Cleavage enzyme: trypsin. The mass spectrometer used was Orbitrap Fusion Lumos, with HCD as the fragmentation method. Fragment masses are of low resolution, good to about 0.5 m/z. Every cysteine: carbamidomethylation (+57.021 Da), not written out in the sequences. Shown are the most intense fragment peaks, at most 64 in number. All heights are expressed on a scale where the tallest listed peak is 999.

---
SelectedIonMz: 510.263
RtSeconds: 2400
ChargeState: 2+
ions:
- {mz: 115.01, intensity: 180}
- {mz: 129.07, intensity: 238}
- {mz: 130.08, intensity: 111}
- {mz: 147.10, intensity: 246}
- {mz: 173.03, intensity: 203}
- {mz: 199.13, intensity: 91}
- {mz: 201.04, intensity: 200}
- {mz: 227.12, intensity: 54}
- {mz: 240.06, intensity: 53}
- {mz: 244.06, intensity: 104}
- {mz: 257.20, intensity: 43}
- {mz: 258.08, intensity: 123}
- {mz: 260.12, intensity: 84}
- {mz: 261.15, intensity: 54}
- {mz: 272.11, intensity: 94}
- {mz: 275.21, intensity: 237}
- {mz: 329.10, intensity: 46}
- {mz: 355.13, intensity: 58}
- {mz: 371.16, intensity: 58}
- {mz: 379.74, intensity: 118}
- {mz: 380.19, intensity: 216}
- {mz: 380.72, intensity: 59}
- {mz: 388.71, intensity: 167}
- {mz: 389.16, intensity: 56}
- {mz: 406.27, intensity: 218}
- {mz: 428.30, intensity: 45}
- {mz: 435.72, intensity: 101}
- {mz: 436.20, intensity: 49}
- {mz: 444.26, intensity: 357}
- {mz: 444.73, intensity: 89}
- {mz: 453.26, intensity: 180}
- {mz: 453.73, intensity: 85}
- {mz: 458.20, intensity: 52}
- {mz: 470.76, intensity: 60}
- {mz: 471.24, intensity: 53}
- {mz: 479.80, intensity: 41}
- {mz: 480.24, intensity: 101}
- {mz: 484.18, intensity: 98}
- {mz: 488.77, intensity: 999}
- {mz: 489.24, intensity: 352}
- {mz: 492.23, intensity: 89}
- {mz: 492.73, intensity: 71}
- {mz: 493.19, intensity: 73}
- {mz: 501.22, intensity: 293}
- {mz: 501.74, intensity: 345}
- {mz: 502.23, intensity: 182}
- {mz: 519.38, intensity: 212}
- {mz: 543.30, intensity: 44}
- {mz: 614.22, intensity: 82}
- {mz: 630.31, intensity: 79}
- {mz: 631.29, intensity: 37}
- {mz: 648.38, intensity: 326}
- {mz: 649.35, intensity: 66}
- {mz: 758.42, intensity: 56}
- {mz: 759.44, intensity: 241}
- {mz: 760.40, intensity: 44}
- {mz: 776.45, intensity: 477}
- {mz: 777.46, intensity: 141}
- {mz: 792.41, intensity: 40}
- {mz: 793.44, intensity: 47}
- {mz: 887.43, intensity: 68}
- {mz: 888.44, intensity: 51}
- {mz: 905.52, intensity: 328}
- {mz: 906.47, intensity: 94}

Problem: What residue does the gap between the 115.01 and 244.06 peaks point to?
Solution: The observed gap, 129.05, agrees with the residue mass of glutamate (E), 129.04.

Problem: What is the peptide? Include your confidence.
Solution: (carb)-AEQEIMKK
Conf.: 0.85

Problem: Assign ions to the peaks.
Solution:
  776.45 y6
  444.26 y7-18^2+
  501.74 parent-18^2+
  905.52 y7
  648.38 y5
  501.22 b4
  147.10 y1
  759.44 y6-17
  129.07 y1-18
  275.21 y2
  406.27 y3
  519.38 y4
  453.26 y7^2+
  115.01 b1
  388.71 y6^2+
  777.46 y6 isotope
  244.06 b2
  484.18 b4-17
  906.47 y7 isotope
  260.12 y4^2+
  614.22 b5
  630.31 y5-18
  887.43 y7-18
  649.35 y5 isotope
  355.13 b3-17
  758.42 y6-18
  227.12 b2-17
  760.40 y6-17 isotope
  257.20 y2-18

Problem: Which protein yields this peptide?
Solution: Insulin-like growth factor 2 mRNA-binding protein 1 (IGF2BP1, Q9NZI8), residues 339 to 346.

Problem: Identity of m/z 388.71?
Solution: m/z 388.71 = y6^2+; the last 6 residues (QEIMKK), charge 2+.